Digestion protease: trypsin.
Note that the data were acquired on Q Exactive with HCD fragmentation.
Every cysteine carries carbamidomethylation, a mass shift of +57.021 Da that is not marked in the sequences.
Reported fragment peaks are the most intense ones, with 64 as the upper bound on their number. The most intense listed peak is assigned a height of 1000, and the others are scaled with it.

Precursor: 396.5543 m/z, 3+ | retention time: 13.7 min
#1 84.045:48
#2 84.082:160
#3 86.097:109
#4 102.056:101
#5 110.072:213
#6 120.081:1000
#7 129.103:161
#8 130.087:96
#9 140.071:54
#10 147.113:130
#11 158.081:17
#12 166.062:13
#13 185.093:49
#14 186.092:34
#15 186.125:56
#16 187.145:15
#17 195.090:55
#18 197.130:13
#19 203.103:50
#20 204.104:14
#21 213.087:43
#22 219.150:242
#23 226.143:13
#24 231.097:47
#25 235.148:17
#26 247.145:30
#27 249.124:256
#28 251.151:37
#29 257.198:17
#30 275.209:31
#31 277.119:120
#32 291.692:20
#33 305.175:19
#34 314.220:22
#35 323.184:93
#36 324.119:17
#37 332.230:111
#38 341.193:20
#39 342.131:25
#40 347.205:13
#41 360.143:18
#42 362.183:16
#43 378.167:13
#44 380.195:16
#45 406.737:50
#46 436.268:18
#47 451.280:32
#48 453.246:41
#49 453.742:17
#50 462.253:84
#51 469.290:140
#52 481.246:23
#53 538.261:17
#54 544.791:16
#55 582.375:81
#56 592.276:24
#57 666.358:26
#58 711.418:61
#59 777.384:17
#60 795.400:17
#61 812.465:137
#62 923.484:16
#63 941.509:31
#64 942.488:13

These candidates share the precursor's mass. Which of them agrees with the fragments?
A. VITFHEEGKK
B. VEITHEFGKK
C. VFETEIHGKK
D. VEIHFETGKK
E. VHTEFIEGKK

Answer C: VFETEIHGKK. b and y ions matched in the spectrum: 4 for A, 4 for B, 13 for C, 4 for D and 4 for E.

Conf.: 0.99
Assignments: immonium E-18 84.045, immonium K-17 84.082, immonium L/I 86.097, immonium E 102.056, immonium H 110.072, immonium F 120.081, y1-18 129.103, y1-17 130.087, y1 147.113, int(GK) 186.125, int(HG) 195.090, int(ET-28) 203.103, int(ET-18) 213.087, a2 219.150, int(ET) 231.097, y4(2+) 235.148, b2 247.145, int(FE-28) 249.124, int(IH) 251.151, y2-18 257.198, y2 275.209, int(FE) 277.119, y5(2+) 291.692, y3-18 314.220, int(HGK) 323.184, y3 332.230, int(ETE-18) 342.131, y6-18(2+) 347.205, int(ETE) 360.143, int(EIH-18) 362.183, int(FET) 378.167, int(EIH) 380.195, y7(2+) 406.737, int(IHGK) 436.268, y4-18 451.280, y8-18(2+) 462.253, y4 469.290, int(TEIH) 481.246, y9(2+) 544.791, y5 582.375, y6 711.418, y7 812.465, y8 941.509